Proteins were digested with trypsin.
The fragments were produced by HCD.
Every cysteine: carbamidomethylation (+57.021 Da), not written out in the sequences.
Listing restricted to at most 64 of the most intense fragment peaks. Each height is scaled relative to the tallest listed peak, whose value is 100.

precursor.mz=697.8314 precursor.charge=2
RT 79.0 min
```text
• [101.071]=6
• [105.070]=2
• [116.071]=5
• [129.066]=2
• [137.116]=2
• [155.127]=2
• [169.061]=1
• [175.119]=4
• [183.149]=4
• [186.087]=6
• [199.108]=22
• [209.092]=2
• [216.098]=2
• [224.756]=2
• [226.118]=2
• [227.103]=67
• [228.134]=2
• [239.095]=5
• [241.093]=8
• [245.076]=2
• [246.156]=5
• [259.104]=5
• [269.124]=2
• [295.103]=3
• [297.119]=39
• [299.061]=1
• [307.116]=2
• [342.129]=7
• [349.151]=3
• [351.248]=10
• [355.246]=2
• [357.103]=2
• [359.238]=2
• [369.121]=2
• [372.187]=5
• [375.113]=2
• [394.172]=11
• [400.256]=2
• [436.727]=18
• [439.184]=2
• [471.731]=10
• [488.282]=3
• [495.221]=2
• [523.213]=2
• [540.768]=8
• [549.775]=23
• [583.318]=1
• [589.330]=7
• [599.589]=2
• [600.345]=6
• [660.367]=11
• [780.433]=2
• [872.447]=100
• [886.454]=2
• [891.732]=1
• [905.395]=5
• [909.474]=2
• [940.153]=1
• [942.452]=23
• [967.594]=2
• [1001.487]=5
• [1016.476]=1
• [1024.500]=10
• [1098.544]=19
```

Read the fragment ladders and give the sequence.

In neutral form, the 2+ precursor at m/z 697.8314 has a mass of 1393.648 Da.

y ladder, read from the C-terminal end, beginning with water plus a proton (19.018):
y1 175.119: +156.101 = R
y2 246.156: +71.037 = A
y3 359.238: +113.082 = L/I
y4 488.282: +129.044 = E
y5 589.330: +101.048 = T
y6 660.367: +71.037 = A
y8 872.447: +212.080 = a gap, perhaps D + P
y9 1001.487: +129.040 = E
y10 1098.544: +97.057 = P
Remaining mass between the last y ion and MH+: 296.11 = an unresolved gap

b series (read from the N-terminus; start 1.007, a proton):
b? 169.061: +168.054 = an unresolved gap
b? 297.119: +128.058 = Q
b? 394.172: +97.053 = P
b? 523.213: +129.041 = E

Reading, N- to C-terminus: (168.054 Da)QPE(212.080 Da)ATELAR (unresolved stretches are given as masses). L is written for L/I.

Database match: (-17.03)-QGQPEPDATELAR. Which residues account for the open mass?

168.054: (-17.03)-QG, 168.053 by calculation
212.080: PD, 212.080 by calculation
The whole peptide comes to 1393.647 Da, against 1393.648 measured.

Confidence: 0.99
Fragment assignments:
  175.12 y1
  246.16 y2
  359.24 y3
  488.28 y4
  589.33 y5
  660.37 y6
  872.45 y8
  436.73 y8++
  1001.49 y9
  1098.54 y10
  549.78 y10++
  169.06 b2
  297.12 b3
  394.17 b4
  523.21 b5
  540.77 y10-H2O++
  269.12 a3
  495.22 a5
  186.09 internal GQ
  199.11 internal PE-CO
  209.09 internal PE-H2O
  226.12 internal QP
  227.10 internal PE
  342.13 internal EPD
  439.18 internal PEPD
  101.07 immonium Q